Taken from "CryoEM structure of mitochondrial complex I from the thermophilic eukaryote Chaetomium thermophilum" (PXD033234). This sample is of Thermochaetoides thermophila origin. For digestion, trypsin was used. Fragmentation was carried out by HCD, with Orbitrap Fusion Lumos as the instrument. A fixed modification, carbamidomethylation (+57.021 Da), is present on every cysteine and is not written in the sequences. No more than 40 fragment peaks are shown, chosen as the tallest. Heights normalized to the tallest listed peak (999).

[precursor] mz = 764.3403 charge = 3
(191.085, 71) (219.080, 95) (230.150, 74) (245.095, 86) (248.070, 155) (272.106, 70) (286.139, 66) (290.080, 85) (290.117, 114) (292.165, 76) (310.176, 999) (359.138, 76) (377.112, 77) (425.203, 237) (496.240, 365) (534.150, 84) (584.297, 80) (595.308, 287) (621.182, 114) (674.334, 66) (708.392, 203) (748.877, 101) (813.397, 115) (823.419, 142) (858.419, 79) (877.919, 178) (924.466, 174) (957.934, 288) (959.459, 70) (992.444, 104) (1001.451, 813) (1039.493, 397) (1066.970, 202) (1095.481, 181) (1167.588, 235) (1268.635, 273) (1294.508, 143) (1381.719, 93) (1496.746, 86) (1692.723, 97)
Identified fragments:
310.18  y2 +YK
425.20  y3 +D
496.24  y4 +A
595.31  y5 +V
708.39  y6 +I
823.42  y7 +D
924.47  y8 +T
1039.49  y9 +D
1167.59  y10 +K
584.30  y10²⁺
1268.64  y11 +T
1381.72  y12 +L
1496.75  y13 +D
748.88  y13²⁺
813.40  y14²⁺ +E
877.92  y15²⁺ +E
957.93  y16²⁺ +C
1001.45  y17²⁺ +S
1066.97  y18²⁺ +M
1095.48  y19²⁺ +G
290.12  b3 +TGM
292.17  y2-H2O
992.44  y17-H2O²⁺
272.11  b3-H2O
359.14  b4-H2O
191.09  int. MS-CO
219.08  int. MS
230.15  int. TK
248.07  int. SC
286.14  int. VAD
290.08  int. CE
377.11  int. SCE
534.15  int. CEED
Best candidate: TGMSCEEDLTKDTDIVADYK (99%)
Theoretical neutral mass: 2289.9981 Da | Mass error: +0.4 ppm | Matched intensity: 91% | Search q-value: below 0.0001 | Stretches of unproven order: Y19-K20